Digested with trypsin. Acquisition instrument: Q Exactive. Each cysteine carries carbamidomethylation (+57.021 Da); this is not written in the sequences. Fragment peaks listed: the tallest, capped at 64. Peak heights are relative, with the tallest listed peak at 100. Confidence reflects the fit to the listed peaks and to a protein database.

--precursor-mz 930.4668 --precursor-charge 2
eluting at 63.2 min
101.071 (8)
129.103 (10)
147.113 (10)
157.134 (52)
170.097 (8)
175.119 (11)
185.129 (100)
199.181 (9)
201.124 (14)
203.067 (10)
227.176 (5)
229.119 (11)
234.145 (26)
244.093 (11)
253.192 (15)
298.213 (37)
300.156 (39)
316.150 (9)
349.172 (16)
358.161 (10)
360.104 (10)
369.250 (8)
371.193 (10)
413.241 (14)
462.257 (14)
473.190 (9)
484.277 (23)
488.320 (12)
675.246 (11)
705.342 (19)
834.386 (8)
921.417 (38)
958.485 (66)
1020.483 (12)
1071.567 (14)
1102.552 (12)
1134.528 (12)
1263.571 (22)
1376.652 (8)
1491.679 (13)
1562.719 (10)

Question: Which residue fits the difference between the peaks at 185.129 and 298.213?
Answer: Measured gap 113.084 versus residue mass 113.084: a match to leucine or isoleucine (L/I).

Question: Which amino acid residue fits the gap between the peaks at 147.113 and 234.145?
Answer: The two peaks differ by 87.032; this matches serine (S), residue mass 87.032.

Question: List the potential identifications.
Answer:
- ALLADIENVSENELDSK	very high, 99%

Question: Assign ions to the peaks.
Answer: y_1-H2O at 129.103; y_1 at 147.113; a_2 at 157.134; b_2 at 185.129; int(LL-CO) at 199.181; int(DI-CO) at 201.124; int(DS) at 203.067; int(LL) at 227.176; int(DI) at 229.119; y_2 at 234.145; int(EN) at 244.093; b_3 at 298.213; int(LAD) at 300.156; int(VSE) at 316.150; y_3 at 349.172; int(DIE) at 358.161; b_4 at 369.250; int(LLAD) at 413.241; y_4 at 462.257; b_5 at 484.277; y_6 at 705.342; y_7 at 834.386; y_8 at 921.417; y_9 at 1020.483; y_10 at 1134.528; y_11 at 1263.571; y_12 at 1376.652; y_13 at 1491.679; y_14 at 1562.719

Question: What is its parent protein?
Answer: Guanylate binding protein family member 6 (GBP6, A0A3Q2LTG3), residues 244 to 260; the same sequence is also encoded elsewhere (other genes: 1).